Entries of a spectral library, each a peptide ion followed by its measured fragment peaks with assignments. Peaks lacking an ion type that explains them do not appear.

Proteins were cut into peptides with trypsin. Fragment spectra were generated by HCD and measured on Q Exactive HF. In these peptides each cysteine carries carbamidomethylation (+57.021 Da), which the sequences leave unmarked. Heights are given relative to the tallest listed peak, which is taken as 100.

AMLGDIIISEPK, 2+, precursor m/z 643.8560
(102.055,8%) = imm. E
(104.053,40%) = imm. M
(129.102,13%) = y1-H2O
(130.086,11%) = y1-NH3
(147.112,13%) = y1
(175.090,100%) = a2
(203.085,85%) = b2
(244.165,57%) = y2
(286.140,42%) = int. LGD
(355.195,12%) = y3-H2O
(399.221,17%) = int. LGDI
(460.240,22%) = y4
(573.323,21%) = y5
(686.410,27%) = y6
(799.496,10%) = y7
(914.510,12%) = b9
(971.537,54%) = y9
(1084.630,28%) = y10
P(correct): 0.99